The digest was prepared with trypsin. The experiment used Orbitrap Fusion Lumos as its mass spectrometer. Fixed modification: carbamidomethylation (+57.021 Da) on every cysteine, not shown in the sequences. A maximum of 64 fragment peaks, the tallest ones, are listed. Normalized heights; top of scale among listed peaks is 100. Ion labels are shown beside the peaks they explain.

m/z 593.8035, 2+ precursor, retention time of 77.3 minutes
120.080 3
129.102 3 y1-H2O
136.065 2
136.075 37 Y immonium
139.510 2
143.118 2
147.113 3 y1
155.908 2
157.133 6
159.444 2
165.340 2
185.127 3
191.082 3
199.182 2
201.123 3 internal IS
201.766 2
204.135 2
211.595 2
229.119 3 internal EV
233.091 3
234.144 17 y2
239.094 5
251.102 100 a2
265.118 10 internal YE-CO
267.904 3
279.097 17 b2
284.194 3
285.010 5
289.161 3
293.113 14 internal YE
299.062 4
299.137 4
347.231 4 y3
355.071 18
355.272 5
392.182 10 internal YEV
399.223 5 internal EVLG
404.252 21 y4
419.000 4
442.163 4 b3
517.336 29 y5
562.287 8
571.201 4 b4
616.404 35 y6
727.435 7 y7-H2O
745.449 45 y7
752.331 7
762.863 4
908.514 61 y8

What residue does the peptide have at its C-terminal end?
Lysine, i.e. K.

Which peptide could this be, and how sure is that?
DYYEVLGISK
Match confidence: high

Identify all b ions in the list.
b2, b3 and b4.

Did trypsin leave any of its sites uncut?
Missed cleavages: none.

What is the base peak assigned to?
The annotation at m/z 251.102 is a2, which stands for the first 2 residues (DY), charge 1+, minus CO.